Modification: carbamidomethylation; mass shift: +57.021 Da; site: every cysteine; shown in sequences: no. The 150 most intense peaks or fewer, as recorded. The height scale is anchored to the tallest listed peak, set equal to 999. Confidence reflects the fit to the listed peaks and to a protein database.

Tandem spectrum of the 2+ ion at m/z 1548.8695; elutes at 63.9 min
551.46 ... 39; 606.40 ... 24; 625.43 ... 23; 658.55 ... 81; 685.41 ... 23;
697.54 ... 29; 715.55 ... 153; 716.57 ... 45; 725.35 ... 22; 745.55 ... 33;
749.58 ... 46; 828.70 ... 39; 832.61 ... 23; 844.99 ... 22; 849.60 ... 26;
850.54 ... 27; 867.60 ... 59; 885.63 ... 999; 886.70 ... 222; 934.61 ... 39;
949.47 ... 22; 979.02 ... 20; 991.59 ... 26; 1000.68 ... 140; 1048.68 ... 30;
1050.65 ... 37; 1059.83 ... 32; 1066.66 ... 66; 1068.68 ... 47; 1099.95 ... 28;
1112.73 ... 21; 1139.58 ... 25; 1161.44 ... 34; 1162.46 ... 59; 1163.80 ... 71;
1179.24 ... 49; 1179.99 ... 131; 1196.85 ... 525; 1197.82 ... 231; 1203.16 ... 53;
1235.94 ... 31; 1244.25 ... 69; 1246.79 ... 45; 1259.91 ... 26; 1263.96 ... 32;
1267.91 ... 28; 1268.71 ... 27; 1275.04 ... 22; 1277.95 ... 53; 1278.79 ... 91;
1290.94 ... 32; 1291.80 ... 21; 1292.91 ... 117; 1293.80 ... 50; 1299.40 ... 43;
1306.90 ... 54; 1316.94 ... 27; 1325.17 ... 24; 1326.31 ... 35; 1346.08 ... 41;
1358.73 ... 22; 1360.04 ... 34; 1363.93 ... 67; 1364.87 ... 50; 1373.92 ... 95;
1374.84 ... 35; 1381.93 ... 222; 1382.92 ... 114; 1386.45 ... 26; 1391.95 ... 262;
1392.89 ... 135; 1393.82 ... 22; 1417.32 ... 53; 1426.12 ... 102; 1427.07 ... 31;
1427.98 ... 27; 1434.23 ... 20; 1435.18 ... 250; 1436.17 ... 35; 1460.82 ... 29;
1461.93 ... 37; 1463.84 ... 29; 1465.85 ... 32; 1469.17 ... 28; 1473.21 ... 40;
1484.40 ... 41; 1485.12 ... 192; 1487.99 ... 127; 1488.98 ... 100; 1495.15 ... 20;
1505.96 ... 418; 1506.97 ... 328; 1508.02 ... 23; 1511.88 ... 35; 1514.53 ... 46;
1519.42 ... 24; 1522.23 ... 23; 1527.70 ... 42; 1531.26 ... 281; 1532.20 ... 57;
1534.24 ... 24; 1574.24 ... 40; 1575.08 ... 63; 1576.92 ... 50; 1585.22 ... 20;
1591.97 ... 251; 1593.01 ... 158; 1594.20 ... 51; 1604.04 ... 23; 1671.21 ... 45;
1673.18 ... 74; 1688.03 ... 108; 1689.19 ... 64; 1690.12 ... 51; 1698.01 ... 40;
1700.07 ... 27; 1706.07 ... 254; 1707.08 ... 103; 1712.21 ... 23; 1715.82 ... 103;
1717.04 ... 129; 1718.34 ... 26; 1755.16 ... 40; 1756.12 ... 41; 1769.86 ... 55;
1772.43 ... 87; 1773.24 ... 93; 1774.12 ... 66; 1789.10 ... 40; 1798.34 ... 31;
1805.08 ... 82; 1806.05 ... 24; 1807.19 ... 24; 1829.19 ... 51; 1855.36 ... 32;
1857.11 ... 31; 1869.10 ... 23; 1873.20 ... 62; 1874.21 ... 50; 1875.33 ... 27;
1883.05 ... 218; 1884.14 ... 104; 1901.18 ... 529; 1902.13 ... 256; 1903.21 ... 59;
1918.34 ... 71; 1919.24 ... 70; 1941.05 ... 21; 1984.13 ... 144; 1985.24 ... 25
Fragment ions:
mz,ion
658.55,y6
697.54,y7-H2O
715.55,y7
716.57,y7 M+1
828.70,y8
885.63,y9
886.70,y9 M+1
1000.68,y10
1196.85,y12
1197.82,y12 M+1
1292.91,b12
1293.80,b12 M+1
1306.90,y13-H2O
1373.92,b13-H2O
1381.93,y14
1382.92,y14 M+1
1391.95,b13
1392.89,b13 M+1
1426.12,y28-H2O++
1435.18,y28++
1487.99,b14-H2O
1505.96,b14
1506.97,b14 M+1
1591.97,y16
1593.01,y16 M+1
1688.03,y17-H2O
1689.19,y17-H2O M+1
1698.01,b16-H2O
1706.07,y17
1707.08,y17 M+1
1755.16,b17-H2O
1805.08,y18
1806.05,y18 M+1
1873.20,a18
1901.18,b18
1902.13,b18 M+1
Suggested sequence: EVPVGEELIGRIVNPLGQPVDGLGPILTSK (prob. 0.99)
Modifications: none
Molecular formula: C139H234N36O43
Calculated mass: 3095.7231 Da
Bond coverage: 11 of 29
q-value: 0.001
Termini: one end was not made by the enzyme
Order not fixed by the main ion series: E1-V2, P3-I12, P15-L16, G17-Q18, P19-V20, P25-K30

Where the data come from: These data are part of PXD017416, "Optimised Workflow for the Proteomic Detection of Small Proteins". Organism(s): Bacillus subtilis subsp. subtilis str. 168. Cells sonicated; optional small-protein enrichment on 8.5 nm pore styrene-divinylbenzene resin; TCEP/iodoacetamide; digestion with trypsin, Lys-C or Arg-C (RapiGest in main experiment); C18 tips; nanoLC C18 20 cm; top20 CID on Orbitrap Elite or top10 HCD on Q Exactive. Sample conditions: strain: 168 trp+; material: cells (intracellular proteins); extract: Lys-C digest; method: LTQ Orbitrap Elite, CID. The enzyme used for digestion was trypsin. Fragmentation | CID. Fragment masses are of low resolution, good to about 0.5 m/z.